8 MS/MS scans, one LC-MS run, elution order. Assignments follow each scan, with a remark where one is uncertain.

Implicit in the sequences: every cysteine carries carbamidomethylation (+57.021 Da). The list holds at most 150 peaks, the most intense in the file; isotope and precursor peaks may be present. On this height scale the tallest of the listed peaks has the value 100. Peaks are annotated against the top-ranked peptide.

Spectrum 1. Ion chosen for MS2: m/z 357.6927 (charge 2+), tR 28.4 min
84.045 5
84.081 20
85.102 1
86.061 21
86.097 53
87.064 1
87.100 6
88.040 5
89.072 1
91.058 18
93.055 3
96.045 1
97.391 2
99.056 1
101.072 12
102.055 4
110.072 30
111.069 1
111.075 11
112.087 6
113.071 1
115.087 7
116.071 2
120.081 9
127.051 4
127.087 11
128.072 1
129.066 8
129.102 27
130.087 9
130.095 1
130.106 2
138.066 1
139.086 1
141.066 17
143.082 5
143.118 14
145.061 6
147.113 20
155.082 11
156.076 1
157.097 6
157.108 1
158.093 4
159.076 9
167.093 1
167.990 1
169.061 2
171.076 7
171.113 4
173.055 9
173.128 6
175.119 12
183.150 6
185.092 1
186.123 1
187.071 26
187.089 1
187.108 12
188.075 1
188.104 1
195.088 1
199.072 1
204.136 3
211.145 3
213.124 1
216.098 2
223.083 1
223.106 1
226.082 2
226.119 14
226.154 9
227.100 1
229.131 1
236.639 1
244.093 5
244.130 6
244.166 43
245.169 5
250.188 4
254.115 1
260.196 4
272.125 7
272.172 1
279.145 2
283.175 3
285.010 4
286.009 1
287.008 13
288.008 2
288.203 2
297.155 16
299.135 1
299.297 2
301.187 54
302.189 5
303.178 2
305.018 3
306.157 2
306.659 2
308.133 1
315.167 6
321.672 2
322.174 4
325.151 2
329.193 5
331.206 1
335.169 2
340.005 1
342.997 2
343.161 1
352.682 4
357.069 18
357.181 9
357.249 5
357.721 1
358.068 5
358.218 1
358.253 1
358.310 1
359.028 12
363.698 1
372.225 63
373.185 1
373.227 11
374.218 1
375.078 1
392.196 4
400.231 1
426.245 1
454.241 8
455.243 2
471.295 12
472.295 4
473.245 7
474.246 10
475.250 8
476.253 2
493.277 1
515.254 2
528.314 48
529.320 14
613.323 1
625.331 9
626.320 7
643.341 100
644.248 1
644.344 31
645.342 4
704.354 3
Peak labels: 147.11 is y1 +K | 244.17 is y2 +P | 301.19 is y3 +G | 372.23 is y4 +A | 471.30 is y5 +V | 528.31 is y6 +G | 643.34 is y7 +D | 322.17 is y7^2 | 187.07 is b2 +AD | 244.09 is b3 +G | 343.16 is b4 +V | 129.10 is y1-H2O | 130.09 is y1-NH3 | 226.15 is y2-H2O | 283.18 is y3-H2O | 625.33 is y7-H2O | 626.32 is y7-NH3 | 169.06 is b2-H2O | 226.08 is b3-H2O | 325.15 is b4-H2O | 159.08 is a2 | 216.10 is a3 | 315.17 is a4 | 101.07 is int AG-CO | 127.09 is int GP-CO | 129.07 is int AG | 143.12 is int VA-CO | 145.06 is int DG-CO | 155.08 is int GP | 157.10 is int GV | 171.11 is int VA | 173.06 is int DG | 226.12 is int AGP | 272.13 is int DGV | 84.08 is Imm-K-NH3 | 88.04 is Imm-D | 130.11 is y1-H2O 13C | 188.08 is b2 13C | 245.17 is y2 13C | 302.19 is y3 13C | 373.23 is y4 13C | 472.30 is y5 13C | 529.32 is y6 13C | 644.34 is y7 13C | 645.34 is y7 13C2
Possible sequences: {"ADGVAGPK": "99%"}
Error: +0.1 ppm; Bonds covered: 7 of 7; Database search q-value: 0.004

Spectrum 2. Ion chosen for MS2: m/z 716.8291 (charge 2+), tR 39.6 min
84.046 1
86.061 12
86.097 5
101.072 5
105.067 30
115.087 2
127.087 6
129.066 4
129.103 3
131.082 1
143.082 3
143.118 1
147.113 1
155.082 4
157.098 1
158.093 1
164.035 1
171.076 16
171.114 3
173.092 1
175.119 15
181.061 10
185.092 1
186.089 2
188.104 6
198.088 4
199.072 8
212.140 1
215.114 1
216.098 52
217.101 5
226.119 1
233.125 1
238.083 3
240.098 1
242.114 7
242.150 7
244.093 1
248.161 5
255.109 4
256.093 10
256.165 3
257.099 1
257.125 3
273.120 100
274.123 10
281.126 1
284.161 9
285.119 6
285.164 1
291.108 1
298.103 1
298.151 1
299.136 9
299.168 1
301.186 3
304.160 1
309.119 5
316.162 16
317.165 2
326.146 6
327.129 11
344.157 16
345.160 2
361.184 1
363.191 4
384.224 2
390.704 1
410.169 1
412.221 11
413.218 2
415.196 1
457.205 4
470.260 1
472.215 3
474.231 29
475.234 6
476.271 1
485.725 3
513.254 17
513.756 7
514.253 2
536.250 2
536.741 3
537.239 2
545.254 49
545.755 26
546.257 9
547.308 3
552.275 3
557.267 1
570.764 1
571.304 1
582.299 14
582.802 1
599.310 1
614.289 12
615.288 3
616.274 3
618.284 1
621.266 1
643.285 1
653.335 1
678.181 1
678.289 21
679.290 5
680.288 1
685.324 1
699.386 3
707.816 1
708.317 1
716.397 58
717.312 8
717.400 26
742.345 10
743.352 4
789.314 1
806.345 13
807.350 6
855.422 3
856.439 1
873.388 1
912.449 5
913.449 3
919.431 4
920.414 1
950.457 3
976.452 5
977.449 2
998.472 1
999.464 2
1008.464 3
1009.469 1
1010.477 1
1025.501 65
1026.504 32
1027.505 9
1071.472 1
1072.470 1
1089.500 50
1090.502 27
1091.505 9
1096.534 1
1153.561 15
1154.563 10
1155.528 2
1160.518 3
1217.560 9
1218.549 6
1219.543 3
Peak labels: 175.12 is y1 +R | 304.16 is y2 +E | 361.18 is y3 +G | 474.23 is y4 +P[+15.9949] | 621.27 is y5 +M[+15.9949] | 678.29 is y6 +G | 806.35 is y7 +Q | 919.43 is y8 +I | 976.45 is y9 +G | 1089.50 is y10 +P[+15.9949] | 545.25 is y10^2 | 1217.56 is y12 +GA | 216.10 is b2 +SQ | 273.12 is b3 +G | 344.16 is b4 +A | 457.21 is b5 +P[+15.9949] | 1072.47 is b11 | 158.09 is y1-NH3 | 557.27 is y5-CH4SO | 614.29 is y6-CH4SO | 742.35 is y7-CH4SO | 789.31 is y7-NH3 | 912.45 is y9-CH4SO | 1025.50 is y10-CH4SO | 513.25 is y10-CH4SO^2 | 536.25 is y10-H2O^2 | 536.74 is y10-NH3^2 | 1096.53 is y11-CH4SO | 1153.56 is y12-CH4SO | 198.09 is b2-H2O | 199.07 is b2-NH3 | 255.11 is b3-H2O | 256.09 is b3-NH3 | 326.15 is b4-H2O | 327.13 is b4-NH3 | 188.10 is a2 | 316.16 is a4 | 708.32 is precursor-NH3^2 | 129.07 is int GA | 143.08 is int P[+15.9949]G-CO | 143.12 is int GI-CO | 157.10 is int AP[+15.9949]-CO | 171.08 is int P[+15.9949]G | 171.11 is int GI | 185.09 is int AP[+15.9949] | 186.09 is int QG | 242.11 is int GAP[+15.9949] | 242.15 is int IQ | 257.13 is int QGA | 284.16 is int P[+15.9949]GI | 299.14 is int GAP[+15.9949]G | 412.22 is int P[+15.9949]GIQ | 616.27 is int P[+15.9949]GIQGM[+15.9949] | 84.05 is Imm-E-H2O | 86.10 is Imm-L/I | 101.07 is Imm-Q | 217.10 is b2 13C | 257.10 is b3-NH3 13C | 274.12 is b3 13C | 285.16 is int P[+15.9949]GI 13C | 317.17 is a4 13C | 345.16 is b4 13C | 475.23 is y4 13C | 513.76 is y10-CH4SO^2 13C | 514.25 is y10-CH4SO^2 13C2 | 537.24 is y10-NH3^2 13C | 545.76 is y10^2 13C | 546.26 is y10^2 13C2 | 615.29 is y6-CH4SO 13C | 679.29 is y6 13C | 680.29 is y6 13C2 | 743.35 is y7-CH4SO 13C | 807.35 is y7 13C | 913.45 is y9-CH4SO 13C | 977.45 is y9 13C | 1026.50 is y10-CH4SO 13C | 1027.51 is y10-CH4SO 13C2 | 1090.50 is y10 13C | 1091.51 is y10 13C2 | 1154.56 is y12-CH4SO 13C
Possible sequences: {"SQGAP[+15.9949]GIQGM[+15.9949]P[+15.9949]GER": "45%", "SQGAP[+15.9949]GLQGM[+15.9949]P[+15.9949]GER": "45%"}

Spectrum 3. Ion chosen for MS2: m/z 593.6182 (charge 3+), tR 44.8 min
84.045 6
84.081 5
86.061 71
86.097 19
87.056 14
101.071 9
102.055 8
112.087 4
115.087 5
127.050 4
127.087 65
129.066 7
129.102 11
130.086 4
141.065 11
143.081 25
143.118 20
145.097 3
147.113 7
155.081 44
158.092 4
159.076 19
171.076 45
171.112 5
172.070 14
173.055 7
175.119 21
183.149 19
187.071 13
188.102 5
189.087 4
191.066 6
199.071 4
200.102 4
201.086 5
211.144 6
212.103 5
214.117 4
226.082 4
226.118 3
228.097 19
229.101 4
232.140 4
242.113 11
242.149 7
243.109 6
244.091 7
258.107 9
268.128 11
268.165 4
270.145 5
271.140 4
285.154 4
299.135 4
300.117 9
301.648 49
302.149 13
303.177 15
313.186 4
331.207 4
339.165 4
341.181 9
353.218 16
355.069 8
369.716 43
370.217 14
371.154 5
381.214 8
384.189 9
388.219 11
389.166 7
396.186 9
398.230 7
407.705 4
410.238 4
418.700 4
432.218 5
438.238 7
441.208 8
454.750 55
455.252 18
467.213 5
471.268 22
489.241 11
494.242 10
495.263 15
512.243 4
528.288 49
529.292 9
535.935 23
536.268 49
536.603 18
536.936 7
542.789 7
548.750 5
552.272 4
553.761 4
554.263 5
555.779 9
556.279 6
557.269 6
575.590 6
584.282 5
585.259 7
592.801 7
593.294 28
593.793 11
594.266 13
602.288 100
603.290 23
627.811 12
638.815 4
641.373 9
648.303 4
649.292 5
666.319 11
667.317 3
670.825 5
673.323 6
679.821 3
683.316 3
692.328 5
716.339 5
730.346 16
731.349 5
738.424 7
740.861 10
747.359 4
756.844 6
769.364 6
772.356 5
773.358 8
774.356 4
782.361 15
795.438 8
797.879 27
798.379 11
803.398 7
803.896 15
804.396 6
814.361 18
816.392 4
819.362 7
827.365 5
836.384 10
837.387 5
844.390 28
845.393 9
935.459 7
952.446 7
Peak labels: 175.12 is y1 +R | 232.14 is y2 +G | 303.18 is y3 +A | 432.22 is y4 +E | 489.24 is y5 +G | 602.29 is y6 +P[+15.9949] | 301.65 is y6^2 | 673.32 is y7 +A | 730.35 is y8 +G | 844.39 is y9 +N | 557.27 is y12^2 +P[+15.9949]GV | 692.33 is y15^2 +VGN | 155.08 is b2 +GP | 268.13 is b3 +P[+15.9949] | 396.19 is b5 +GA | 552.27 is b7 +VG | 666.32 is b8 +N | 836.38 is b10 +P[+15.9949]G | 935.46 is b11 +V | 158.09 is y1-NH3 | 584.28 is y6-H2O | 585.26 is y6-NH3 | 827.37 is y9-NH3 | 548.75 is y12-NH3^2 | 747.36 is y17-H2O^2 | 648.30 is b8-H2O | 649.29 is b8-NH3 | 819.36 is b10-NH3 | 127.09 is a2 | 242.11 is int P[+15.9949]GA | 243.11 is int NGA | 258.11 is int GEA | 270.15 is int P[+15.9949]GV | 271.14 is int VGN | 285.15 is int GAVG | 299.14 is int GAP[+15.9949]G | 300.12 is int P[+15.9949]GE | 339.17 is int PP[+15.9949]GA | 341.18 is int P[+15.9949]GAV | 371.15 is int AP[+15.9949]GE | 384.19 is int VGNP[+15.9949] | 441.21 is int P[+15.9949]GVNG | 512.24 is int P[+15.9949]GAVGN | 84.05 is Imm-E-H2O | 87.06 is Imm-N | 102.06 is Imm-E | 112.09 is Imm-R-NH3 | 302.15 is y6^2 13C | 603.29 is y6 13C | 667.32 is b8 13C | 731.35 is y8 13C | 837.39 is b10 13C | 845.39 is y9 13C
Possible sequences: {"GPP[+15.9949]GAVGNP[+15.9949]GVNGAP[+15.9949]GEAGR": "70%", "GP[+15.9949]PGAVGNP[+15.9949]GVNGAP[+15.9949]GEAGR": "5%"}

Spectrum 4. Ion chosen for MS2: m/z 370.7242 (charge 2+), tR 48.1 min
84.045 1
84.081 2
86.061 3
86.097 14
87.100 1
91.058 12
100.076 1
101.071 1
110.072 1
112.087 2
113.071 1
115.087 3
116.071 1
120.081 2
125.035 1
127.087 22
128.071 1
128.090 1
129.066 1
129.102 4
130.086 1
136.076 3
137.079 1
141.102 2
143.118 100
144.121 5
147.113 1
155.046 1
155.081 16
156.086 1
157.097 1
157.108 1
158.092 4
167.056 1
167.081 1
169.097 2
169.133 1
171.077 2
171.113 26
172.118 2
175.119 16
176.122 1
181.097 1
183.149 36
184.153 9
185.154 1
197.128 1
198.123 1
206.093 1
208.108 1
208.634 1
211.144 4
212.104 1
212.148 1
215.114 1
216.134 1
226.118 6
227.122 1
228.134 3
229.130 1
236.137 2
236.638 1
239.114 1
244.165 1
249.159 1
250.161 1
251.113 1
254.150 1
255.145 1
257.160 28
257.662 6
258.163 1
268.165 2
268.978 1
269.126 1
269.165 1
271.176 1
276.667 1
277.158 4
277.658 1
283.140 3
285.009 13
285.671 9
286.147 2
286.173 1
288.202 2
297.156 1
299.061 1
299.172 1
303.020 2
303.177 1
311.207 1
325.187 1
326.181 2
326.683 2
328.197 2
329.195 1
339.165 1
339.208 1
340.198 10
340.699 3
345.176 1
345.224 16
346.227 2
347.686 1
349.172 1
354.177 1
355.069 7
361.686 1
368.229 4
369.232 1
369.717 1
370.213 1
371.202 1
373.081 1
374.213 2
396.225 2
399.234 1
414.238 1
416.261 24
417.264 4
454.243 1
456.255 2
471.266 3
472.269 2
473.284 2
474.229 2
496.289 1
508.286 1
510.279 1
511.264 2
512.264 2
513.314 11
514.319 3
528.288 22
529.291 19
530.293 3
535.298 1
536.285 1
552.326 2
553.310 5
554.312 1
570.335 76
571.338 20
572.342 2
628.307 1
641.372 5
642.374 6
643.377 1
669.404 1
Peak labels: 175.12 is y1 +R | 288.20 is y2 +I | 345.22 is y3 +G | 416.26 is y4 +A | 208.63 is y4^2 | 513.31 is y5 +P | 257.16 is y5^2 | 570.34 is y6 +G | 285.67 is y6^2 | 669.40 is y7 +V | 171.11 is b2 +AV | 228.13 is b3 +G | 325.19 is b4 +P | 396.23 is b5 +A | 157.11 is y1-H2O | 158.09 is y1-NH3 | 271.18 is y2-NH3 | 328.20 is y3-NH3 | 399.23 is y4-NH3 | 496.29 is y5-NH3 | 553.31 is y6-NH3 | 277.16 is y6-NH3^2 | 143.12 is a2 | 368.23 is a5 | 101.07 is int AG-CO | 127.09 is int GP-CO | 129.07 is int AG | 129.10 is int VG-CO | 141.10 is int PA-CO | 155.08 is int GP | 157.10 is int VG | 169.10 is int PA | 226.12 is int GPA | 254.15 is int VGP | 283.14 is int GPAG | 86.10 is Imm-L/I | 112.09 is Imm-R-NH3 | 87.10 is Imm-L/I 13C | 128.09 is int GP-CO 13C | 144.12 is a2 13C | 156.09 is int GP 13C | 172.12 is b2 13C | 176.12 is y1 13C | 227.12 is int GPA 13C | 257.66 is y5^2 13C | 258.16 is y5^2 13C2 | 277.66 is y6-NH3^2 13C | 286.17 is y6^2 13C | 346.23 is y3 13C | 369.23 is a5 13C | 417.26 is y4 13C | 514.32 is y5 13C | 554.31 is y6-NH3 13C | 571.34 is y6 13C | 572.34 is y6 13C2
Possible sequences: {"AVGPAGIR": "99%"}
Error: -0.3 ppm; Bonds covered: 7 of 7; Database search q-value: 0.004

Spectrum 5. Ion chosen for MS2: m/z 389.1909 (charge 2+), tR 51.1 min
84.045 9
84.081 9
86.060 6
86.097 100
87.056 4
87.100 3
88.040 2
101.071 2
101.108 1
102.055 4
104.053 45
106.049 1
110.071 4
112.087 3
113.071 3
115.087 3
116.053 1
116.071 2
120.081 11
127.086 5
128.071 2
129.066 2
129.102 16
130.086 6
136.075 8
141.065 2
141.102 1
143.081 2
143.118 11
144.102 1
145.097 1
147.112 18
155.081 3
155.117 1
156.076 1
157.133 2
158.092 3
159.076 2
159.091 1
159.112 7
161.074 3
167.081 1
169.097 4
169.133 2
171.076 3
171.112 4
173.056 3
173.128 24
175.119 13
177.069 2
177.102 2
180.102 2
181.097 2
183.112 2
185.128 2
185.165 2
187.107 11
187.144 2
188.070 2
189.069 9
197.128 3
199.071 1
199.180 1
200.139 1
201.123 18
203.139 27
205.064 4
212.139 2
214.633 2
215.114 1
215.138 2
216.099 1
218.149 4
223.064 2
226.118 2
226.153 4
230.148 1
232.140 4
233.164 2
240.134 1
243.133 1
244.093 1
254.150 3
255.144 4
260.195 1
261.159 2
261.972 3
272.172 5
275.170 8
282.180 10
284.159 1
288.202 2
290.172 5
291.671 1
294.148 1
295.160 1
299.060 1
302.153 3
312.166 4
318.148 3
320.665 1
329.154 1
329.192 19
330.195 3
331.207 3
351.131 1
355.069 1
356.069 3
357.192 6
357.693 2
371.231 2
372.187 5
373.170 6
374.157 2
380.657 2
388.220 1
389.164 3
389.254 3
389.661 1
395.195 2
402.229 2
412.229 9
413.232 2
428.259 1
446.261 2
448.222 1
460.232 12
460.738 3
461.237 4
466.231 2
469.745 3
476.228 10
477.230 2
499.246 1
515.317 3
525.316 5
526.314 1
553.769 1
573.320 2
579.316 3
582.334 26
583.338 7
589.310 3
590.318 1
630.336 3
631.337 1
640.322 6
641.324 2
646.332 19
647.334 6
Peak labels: 175.12 is y1 +R | 272.17 is y2 +P | 329.19 is y3 +G | 476.23 is y4 +M[+15.9949] | 589.31 is y5 +L | 295.16 is y5^2 | 646.33 is y6 +G | 189.07 is b2 +MG | 302.15 is b3 +L | 158.09 is y1-NH3 | 255.14 is y2-NH3 | 312.17 is y3-NH3 | 412.23 is y4-CH4SO | 525.32 is y5-CH4SO | 582.33 is y6-CH4SO | 161.07 is a2 | 357.19 is precursor-CH4SO^2 | 318.15 is int GLM[+15.9949] | 86.10 is Imm-L/I | 104.05 is Imm-M | 112.09 is Imm-R-NH3 | 87.10 is Imm-L/I 13C | 330.20 is y3 13C | 357.69 is precursor-CH4SO^2 13C | 413.23 is y4-CH4SO 13C | 477.23 is y4 13C | 583.34 is y6-CH4SO 13C | 590.32 is y5 13C | 647.33 is y6 13C
Possible sequences: {"MGLM[+15.9949]GPR": "45%", "MGIM[+15.9949]GPR": "45%", "M[+15.9949]GLMGPR": "5%"}

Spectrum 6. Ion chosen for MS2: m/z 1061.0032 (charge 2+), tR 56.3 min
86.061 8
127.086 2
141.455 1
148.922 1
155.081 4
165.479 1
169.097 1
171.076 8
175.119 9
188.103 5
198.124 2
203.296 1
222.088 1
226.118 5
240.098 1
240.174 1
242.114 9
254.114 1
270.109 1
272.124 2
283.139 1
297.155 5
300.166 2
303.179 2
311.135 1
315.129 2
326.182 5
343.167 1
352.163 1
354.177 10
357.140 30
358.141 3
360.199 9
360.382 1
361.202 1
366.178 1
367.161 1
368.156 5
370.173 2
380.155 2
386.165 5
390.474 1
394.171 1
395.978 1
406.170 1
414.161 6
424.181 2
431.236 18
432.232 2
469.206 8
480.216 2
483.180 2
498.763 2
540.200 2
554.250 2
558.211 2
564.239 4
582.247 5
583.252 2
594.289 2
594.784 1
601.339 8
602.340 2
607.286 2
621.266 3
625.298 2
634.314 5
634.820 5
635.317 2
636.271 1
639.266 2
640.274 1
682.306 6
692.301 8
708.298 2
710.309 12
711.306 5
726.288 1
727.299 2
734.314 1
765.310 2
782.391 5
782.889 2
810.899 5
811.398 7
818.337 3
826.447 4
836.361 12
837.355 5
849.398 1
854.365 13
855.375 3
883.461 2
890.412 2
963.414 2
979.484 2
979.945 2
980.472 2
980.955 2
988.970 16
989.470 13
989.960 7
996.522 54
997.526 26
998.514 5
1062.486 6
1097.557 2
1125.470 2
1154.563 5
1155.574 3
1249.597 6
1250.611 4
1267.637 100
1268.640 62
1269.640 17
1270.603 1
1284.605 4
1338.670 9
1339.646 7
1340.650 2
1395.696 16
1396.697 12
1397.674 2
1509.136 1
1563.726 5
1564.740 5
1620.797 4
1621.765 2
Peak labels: 175.12 is y1 +R | 303.18 is y2 +Q | 360.20 is y3 +G | 431.24 is y4 +A | 601.34 is y6 +GI | 826.45 is y8 +PQ | 883.46 is y9 +G | 996.52 is y10 +P[+15.9949] | 1097.56 is y11 +T | 1154.56 is y12 +G | 1267.64 is y13 +P[+15.9949] | 634.31 is y13^2 | 1338.67 is y14 +A | 1395.70 is y15 +G | 782.39 is y17^2 +PA | 1620.80 is y18 +G | 810.90 is y18^2 | 988.97 is y22^2 | 242.11 is b3 +GSP | 386.17 is b5 +GS | 558.21 is b7 +DG | 726.29 is b9 +PA | 854.37 is b11 +GA | 1125.47 is b14 +P[+15.9949]GT | 343.17 is y3-NH3 | 979.48 is y10-NH3 | 980.47 is y22-NH3^2 | 368.16 is b5-H2O | 483.18 is b6-H2O | 540.20 is b7-H2O | 708.30 is b9-H2O | 765.31 is b10-H2O | 836.36 is b11-H2O | 127.09 is int PG-CO | 155.08 is int PG | 169.10 is int PA | 171.08 is int P[+15.9949]G | 198.12 is int PQ-CO | 226.12 is int PQ | 254.11 is int P[+15.9949]GT-H2O | 270.11 is int DGP | 272.12 is int P[+15.9949]GT | 283.14 is int GPQ | 297.16 is int PAGA | 357.14 is int PGSD | 414.16 is int PGSDG | 358.14 is int PGSD 13C | 361.20 is y3 13C | 602.34 is y6 13C | 634.82 is y13^2 13C | 635.32 is y13^2 13C2 | 782.89 is y17^2 13C | 811.40 is y18^2 13C | 855.38 is b11 13C | 989.47 is y22^2 13C | 997.53 is y10 13C | 1155.57 is y12 13C | 1268.64 is y13 13C | 1269.64 is y13 13C2 | 1396.70 is y15 13C
Possible sequences: {"GSPGSDGPAGAP[+15.9949]GTP[+15.9949]GPQGIAGQR": "75%"}

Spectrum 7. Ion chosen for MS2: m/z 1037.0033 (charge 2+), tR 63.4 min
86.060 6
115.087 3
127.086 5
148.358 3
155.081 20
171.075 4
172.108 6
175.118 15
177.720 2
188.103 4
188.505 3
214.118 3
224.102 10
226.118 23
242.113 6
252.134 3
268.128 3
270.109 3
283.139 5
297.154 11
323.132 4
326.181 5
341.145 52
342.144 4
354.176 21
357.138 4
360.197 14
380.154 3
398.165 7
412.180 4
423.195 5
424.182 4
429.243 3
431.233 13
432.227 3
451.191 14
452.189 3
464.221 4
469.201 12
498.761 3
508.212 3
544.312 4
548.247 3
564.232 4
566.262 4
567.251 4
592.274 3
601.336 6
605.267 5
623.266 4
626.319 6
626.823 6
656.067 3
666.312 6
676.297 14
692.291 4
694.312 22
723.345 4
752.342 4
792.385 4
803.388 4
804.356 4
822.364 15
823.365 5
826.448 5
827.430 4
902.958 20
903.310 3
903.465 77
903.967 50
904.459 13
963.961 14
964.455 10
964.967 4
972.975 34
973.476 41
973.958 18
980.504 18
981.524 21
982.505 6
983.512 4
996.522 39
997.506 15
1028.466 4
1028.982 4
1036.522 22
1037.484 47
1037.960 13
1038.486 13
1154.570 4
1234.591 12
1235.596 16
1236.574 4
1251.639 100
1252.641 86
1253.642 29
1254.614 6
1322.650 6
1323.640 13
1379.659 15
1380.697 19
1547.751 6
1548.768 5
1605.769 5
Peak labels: 175.12 is y1 +R | 360.20 is y3 +GQ | 431.23 is y4 +A | 544.31 is y5 +I | 601.34 is y6 +G | 826.45 is y8 +PQ | 996.52 is y10 +P[+15.9949]G | 1154.57 is y12 +GT | 1251.64 is y13 +P | 626.32 is y13^2 | 972.98 is y22^2 | 226.12 is b3 +GAP | 283.14 is b4 +G | 354.18 is b5 +A | 469.20 is b6 +D | 623.27 is b8 +GP | 694.31 is b9 +A | 822.36 is b11 +GA | 963.96 is y22-H2O^2 | 451.19 is b6-H2O | 508.21 is b7-H2O | 605.27 is b8-H2O | 676.30 is b9-H2O | 804.36 is b11-H2O | 326.18 is a5 | 127.09 is int PG-CO | 155.08 is int PG | 171.08 is int P[+15.9949]G | 268.13 is int P[+15.9949]GP | 270.11 is int DGP | 297.15 is int APGA | 341.15 is int PGAD | 398.17 is int PGADG | 626.82 is y13^2 13C | 823.37 is b11 13C | 964.46 is y22-H2O^2 13C | 973.48 is y22^2 13C | 1252.64 is y13 13C | 1253.64 is y13 13C2
Possible sequences: {"GAPGADGPAGAPGTP[+15.9949]GPQGIAGQR": "40%"}

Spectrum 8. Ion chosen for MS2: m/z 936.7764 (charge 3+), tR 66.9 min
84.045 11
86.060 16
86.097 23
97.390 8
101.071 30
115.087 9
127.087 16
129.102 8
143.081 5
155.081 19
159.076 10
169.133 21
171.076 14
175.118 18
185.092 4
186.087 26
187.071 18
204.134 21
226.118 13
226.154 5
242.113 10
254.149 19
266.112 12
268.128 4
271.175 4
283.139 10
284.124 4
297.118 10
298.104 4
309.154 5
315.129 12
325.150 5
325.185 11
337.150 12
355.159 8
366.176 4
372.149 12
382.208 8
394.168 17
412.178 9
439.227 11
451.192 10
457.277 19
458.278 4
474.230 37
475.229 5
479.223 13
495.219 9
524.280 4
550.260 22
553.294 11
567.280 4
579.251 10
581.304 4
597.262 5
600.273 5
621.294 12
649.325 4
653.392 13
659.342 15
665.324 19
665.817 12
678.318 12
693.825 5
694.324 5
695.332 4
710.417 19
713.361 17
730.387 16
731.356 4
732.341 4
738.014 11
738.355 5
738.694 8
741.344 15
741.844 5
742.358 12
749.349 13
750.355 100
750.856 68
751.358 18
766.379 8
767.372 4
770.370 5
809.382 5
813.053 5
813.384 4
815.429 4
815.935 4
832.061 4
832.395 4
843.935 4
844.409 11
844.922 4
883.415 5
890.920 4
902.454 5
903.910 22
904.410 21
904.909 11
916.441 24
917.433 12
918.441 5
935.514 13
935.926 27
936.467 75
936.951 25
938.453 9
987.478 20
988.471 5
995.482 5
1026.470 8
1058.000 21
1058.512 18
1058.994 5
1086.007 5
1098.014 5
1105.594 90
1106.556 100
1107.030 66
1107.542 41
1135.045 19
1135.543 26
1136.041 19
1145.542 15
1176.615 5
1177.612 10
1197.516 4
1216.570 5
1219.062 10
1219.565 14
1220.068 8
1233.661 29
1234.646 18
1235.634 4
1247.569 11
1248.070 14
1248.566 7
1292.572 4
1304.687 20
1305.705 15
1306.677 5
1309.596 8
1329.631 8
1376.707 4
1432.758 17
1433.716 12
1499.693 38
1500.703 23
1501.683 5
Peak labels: 175.12 is y1 +R | 474.23 is y4 +P[+15.9949]GE | 659.34 is y6 +GK | 730.39 is y7 +A | 916.44 is y9 +GE | 987.48 is y10 +A | 1145.54 is y12 +GT | 1216.57 is y13 +A | 1329.63 is y14 +P[+15.9949] | 665.32 is y14^2 | 693.83 is y15^2 +G | 1499.69 is y16 +P[+15.9949] | 750.36 is y16^2 | 1058.00 is y22^2 | 1106.56 is y23^2 +P | 1135.05 is y24^2 +G | 1219.06 is y26^2 +PA | 832.06 is y27^3 +G | 187.07 is b2 +GE | 315.13 is b3 +Q | 372.15 is b4 +G | 597.26 is b7 +PAG | 1309.60 is b14 | 713.36 is y7-NH3 | 600.27 is y13-NH3^2 | 741.34 is y16-H2O^2 | 890.92 is y19-NH3^2 | 1098.01 is y23-NH3^2 | 297.12 is b3-H2O | 298.10 is b3-NH3 | 451.19 is b5-H2O | 579.25 is b7-H2O | 1292.57 is b14-NH3 | 159.08 is a2 | 226.12 is int GPA | 242.11 is int GP[+15.9949]A | 268.13 is int GPP[+15.9949] | 283.14 is int QGP | 284.12 is int P[+15.9949]GP[+15.9949] | 325.15 is int GPP[+15.9949]G | 355.16 is int P[+15.9949]GP[+15.9949]A | 412.18 is int EQGP | 84.05 is Imm-E-H2O | 86.10 is Imm-L/I | 101.07 is Imm-Q | 475.23 is y4 13C | 694.32 is y15^2 13C | 741.84 is y16-H2O^2 13C | 750.86 is y16^2 13C | 751.36 is y16^2 13C2 | 832.40 is y27^3 13C | 1135.54 is y24^2 13C | 1136.04 is y24^2 13C2 | 1219.57 is y26^2 13C | 1220.07 is y26^2 13C2 | 1500.70 is y16 13C
Possible sequences: {"GEQGPAGPP[+15.9949]GFQGLP[+15.9949]GP[+15.9949]AGTAGEAGKP[+15.9949]GER": "65%"}

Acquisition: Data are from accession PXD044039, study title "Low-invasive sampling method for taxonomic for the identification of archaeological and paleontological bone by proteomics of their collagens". Conditions of this sample: material: bone. The enzyme used for digestion was trypsin. Instrument for these spectra: Q Exactive Plus.